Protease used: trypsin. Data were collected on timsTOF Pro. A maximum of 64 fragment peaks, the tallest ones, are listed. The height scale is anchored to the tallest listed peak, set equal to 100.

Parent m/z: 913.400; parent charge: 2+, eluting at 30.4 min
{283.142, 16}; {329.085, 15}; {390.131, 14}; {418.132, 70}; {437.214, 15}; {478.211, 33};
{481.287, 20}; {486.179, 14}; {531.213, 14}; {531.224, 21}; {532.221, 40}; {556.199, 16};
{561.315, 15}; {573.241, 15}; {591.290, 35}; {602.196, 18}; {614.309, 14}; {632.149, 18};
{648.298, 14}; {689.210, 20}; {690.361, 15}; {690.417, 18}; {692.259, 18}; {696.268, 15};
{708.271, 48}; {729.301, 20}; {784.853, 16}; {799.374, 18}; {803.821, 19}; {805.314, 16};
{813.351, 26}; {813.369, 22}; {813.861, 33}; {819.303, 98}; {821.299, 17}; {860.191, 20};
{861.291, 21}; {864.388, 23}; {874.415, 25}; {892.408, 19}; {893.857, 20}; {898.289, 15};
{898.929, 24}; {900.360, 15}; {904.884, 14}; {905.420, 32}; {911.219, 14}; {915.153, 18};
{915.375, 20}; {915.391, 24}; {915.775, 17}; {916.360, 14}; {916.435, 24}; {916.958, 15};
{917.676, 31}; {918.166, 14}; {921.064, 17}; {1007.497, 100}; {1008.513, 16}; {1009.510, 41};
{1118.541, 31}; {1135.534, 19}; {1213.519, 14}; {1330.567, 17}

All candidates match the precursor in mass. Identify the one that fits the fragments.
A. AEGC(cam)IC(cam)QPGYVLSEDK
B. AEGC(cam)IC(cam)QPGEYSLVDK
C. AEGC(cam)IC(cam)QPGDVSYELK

Best fit: A

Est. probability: 0.99
Peak identities:
- b4, 418.132
- y4, 478.211
- b5, 531.224
- y5, 591.290
- y11 2+, 648.298
- y6, 690.361
- y13 2+, 784.853
- y14 2+, 813.369
- b7, 819.303
- prec-NH3 2+, 904.884
- b8, 916.360
- y9, 1007.497
- y10-NH3, 1118.541
- y10, 1135.534
- b12-H2O, 1330.567